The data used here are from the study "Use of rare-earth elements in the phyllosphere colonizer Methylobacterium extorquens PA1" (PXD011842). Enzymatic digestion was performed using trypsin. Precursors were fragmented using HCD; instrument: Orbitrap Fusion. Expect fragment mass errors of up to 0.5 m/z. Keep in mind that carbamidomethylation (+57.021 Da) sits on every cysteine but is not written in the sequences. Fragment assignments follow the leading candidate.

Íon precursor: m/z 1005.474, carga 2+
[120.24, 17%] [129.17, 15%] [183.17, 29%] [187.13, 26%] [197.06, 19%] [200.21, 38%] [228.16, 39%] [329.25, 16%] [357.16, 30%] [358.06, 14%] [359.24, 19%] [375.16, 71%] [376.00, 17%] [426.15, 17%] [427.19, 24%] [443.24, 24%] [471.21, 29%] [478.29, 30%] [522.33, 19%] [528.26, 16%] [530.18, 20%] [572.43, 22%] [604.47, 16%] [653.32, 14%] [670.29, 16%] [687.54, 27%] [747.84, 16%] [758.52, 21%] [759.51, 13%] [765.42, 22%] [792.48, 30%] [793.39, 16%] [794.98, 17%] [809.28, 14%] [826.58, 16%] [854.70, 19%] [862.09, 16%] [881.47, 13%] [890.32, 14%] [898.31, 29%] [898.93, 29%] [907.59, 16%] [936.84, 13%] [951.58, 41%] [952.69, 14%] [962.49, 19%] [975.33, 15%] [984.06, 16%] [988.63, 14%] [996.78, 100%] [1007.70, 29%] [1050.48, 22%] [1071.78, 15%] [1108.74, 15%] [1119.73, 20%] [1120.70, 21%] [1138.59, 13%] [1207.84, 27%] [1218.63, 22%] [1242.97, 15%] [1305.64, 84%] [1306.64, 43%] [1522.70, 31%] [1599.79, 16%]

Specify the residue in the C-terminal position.
Arginine (R)

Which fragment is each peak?
immonium F at 120.24; a2 at 200.21; b2 at 228.16; b3-H2O at 357.16; b3 at 375.16; b3 iso1 at 376.00; b4-NH3 at 471.21; y4 at 522.33; b5-NH3 at 528.26; y12++ at 653.32; y6 at 765.42; y8 at 951.58; y8 iso1 at 952.69; precursor-H2O++ at 996.78; y9 at 1050.48; y12 at 1305.64; y12 iso1 at 1306.64; y14 at 1522.70

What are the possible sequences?
QVFIGCPASVADQDAFER
Probability correct: 99%

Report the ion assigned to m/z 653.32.
You are looking at y12++ at m/z 653.32, which corresponds to the last 12 residues (PASVADQDAFER), charge 2+.

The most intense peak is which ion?
The peak at m/z 996.78 is assigned to precursor-H2O++, which represents the whole peptide after loss of water.

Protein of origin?
Glutamate synthase [NADPH] large chain (gltB, A0AAX3WCW4), residues 180 to 197 (not unique: other genes encoding it, 1).

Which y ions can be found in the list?
y4, y6, y8, y9, y12 and y14.